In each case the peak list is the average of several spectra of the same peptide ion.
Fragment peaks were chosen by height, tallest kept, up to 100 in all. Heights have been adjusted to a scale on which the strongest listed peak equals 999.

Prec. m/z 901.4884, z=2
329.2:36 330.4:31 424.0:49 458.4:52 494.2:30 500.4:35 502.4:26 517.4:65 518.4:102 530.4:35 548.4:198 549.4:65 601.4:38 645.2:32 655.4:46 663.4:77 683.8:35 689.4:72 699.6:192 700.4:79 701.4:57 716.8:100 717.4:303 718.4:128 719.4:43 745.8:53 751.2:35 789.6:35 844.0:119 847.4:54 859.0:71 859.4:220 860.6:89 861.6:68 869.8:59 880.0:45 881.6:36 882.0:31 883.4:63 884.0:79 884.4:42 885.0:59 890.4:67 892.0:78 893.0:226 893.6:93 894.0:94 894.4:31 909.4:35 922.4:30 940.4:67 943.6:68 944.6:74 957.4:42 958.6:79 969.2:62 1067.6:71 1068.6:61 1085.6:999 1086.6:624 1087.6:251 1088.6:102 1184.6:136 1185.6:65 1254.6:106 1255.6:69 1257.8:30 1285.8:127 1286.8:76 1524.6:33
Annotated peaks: 1085.6 [y10], 1086.6 [y10 iso1], 717.4 [b7], 859.4 [y8], 548.4 [y5], 1184.6 [y11], 718.4 [b7 iso1], 1285.8 [y12], 1254.6 [b12], 860.6 [y8 iso1], 663.4 [y6], 1286.8 [y12 iso1], 689.4 [a7], 1067.6 [y10-H2O], 1255.6 [b12 iso1], 943.6 [b9], 549.4 [y5 iso1], 517.4 [b5], 1185.6 [y11 iso1], 601.4 [b6-NH3], 329.2 [b3-H2O], 530.4 [y5-H2O], 500.4 [b5-NH3]
Candidate peptides:
* KFAGLTVPEPVDTQTAK (0.90)
Modified residues: none
Molecular formula: C81H132N20O26
Calculated monoisotopic mass: 1800.9622 Da
Share of listed intensity explained: 54%
Cleavages seen: 6 of 16

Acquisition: organism=Danio rerio. Fragmentation by CID. Fragment masses are of low resolution, good to about 0.5 m/z.